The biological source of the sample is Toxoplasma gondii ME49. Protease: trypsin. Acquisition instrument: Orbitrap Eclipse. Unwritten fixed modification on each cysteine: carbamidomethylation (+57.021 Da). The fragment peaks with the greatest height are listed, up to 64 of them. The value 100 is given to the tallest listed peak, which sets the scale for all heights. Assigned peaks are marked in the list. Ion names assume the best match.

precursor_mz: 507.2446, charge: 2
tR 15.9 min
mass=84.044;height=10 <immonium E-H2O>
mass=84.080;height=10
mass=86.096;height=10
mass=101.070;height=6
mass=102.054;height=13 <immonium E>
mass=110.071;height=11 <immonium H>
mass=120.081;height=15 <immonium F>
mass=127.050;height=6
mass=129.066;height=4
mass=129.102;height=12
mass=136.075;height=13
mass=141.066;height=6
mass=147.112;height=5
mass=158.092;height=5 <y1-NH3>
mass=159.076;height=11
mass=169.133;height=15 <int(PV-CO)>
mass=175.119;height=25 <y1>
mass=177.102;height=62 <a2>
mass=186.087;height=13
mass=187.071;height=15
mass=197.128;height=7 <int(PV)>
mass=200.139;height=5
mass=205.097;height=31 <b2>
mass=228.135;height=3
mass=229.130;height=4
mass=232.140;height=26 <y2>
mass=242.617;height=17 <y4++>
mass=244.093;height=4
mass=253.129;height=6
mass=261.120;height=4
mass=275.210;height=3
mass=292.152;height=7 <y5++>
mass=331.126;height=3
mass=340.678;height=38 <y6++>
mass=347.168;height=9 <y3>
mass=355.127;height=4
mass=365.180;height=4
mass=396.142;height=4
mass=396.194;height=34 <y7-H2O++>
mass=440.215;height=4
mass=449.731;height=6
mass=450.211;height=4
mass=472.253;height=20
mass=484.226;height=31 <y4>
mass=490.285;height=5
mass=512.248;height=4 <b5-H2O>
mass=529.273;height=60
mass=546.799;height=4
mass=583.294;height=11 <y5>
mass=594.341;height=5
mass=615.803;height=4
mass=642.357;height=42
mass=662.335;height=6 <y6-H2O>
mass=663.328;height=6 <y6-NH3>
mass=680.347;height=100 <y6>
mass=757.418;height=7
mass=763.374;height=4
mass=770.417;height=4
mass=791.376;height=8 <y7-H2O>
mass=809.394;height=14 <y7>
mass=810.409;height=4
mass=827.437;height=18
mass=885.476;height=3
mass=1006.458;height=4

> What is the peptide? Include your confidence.
#1 GFEPVHDGR: 99%

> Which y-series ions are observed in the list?
y1, y2, y3, y4, y5, y6 and y7.